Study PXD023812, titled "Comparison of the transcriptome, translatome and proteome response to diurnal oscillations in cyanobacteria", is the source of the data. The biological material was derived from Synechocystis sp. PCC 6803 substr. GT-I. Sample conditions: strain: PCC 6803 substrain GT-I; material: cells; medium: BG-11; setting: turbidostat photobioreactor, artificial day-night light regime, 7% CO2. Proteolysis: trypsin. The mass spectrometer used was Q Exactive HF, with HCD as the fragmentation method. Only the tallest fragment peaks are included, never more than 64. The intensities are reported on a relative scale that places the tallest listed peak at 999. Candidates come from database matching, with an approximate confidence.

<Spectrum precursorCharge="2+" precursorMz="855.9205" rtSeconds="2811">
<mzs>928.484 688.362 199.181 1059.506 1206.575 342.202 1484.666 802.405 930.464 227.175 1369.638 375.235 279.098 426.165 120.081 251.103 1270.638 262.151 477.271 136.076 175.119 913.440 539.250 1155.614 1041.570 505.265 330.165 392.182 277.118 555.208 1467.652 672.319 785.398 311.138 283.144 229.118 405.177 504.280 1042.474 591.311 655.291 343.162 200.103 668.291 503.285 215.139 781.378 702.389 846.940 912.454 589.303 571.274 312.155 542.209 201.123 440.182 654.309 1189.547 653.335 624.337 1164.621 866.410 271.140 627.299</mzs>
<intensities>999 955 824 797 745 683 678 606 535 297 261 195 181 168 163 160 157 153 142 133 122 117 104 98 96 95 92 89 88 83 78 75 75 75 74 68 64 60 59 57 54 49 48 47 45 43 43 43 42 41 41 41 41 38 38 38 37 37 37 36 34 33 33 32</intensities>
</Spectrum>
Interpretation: LIDYFEQNPSELSR, almost certain
Modified residues: none
Formula: C76H115N19O26
Monoisotopic mass: 1709.8261 Da
Error: +0.2 ppm
Intensity explained: 80%
Species: Synechocystis sp.
Residues whose order the peaks leave open: none
Peak annotations:
imm. F: 120.08
imm. Y: 136.08
y1: 175.12
a2: 199.18
int. LS: 201.12
b2: 227.18
int. ID: 229.12
int. DY-CO: 251.10
y2: 262.15
int. FE: 277.12
int. DY: 279.10
int. YF-CO: 283.14
int. YF: 311.14
int. SEL-H2O: 312.16
int. SEL: 330.17
b3: 342.20
y3: 375.24
int. IDY: 392.18
int. FEQ: 405.18
int. DYF: 426.17
int. YFE: 440.18
a4: 477.27
y4: 504.28
b4: 505.27
int. IDYF: 539.25
int. DYFE: 555.21
y5: 591.31
y6: 688.36
b6: 781.38
y7: 802.41
y8-H2O: 912.45
y8-NH3: 913.44
y8: 930.46
y9-NH3: 1042.47
y9: 1059.51
b10-H2O: 1189.55
y10: 1206.58
y11: 1369.64
y12: 1484.67